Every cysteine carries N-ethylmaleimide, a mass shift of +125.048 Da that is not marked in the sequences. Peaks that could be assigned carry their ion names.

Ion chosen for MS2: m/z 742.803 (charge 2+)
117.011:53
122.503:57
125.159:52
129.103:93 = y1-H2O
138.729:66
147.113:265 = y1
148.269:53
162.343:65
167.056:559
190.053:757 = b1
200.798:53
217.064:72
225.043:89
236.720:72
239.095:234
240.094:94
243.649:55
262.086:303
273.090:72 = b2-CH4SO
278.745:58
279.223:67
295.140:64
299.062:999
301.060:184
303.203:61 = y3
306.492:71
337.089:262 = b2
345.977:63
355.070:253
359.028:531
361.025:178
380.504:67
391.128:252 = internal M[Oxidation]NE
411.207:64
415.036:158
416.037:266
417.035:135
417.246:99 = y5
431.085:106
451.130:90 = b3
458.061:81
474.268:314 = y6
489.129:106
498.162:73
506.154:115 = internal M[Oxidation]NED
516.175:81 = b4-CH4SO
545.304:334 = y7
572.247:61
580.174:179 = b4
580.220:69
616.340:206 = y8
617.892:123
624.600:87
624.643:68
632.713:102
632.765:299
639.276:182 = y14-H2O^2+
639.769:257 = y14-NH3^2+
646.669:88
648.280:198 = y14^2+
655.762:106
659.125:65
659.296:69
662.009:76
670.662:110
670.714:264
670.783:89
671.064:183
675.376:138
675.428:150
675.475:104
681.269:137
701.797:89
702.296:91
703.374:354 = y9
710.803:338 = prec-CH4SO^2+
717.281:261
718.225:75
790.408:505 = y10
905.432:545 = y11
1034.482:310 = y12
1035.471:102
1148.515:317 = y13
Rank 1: [Acetyl]-M[Oxidation]M[Oxidation]NEDSSAAGGGGVK, probability 99%
Molecular formula: C56H93N17O26S2; Calculated monoisotopic mass: 1483.5919 Da; Protein: Uncharacterized protein, isoform C (Rer1, A0A140SRF8); Residues: 1-15; Order not fixed by the main ion series: G13-V14

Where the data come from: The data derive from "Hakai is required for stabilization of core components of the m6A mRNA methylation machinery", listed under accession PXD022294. The sample is from Drosophila melanogaster. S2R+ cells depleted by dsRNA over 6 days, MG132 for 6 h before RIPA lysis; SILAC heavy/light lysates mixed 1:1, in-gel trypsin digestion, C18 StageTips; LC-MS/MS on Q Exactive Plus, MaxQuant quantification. Sample details: strain: S2R+; material: cells; genotype: control knockdown (lacZ dsRNA). Digestion of the proteins employed trypsin. Tandem mass spectra were obtained on Q Exactive Plus by means of HCD fragmentation.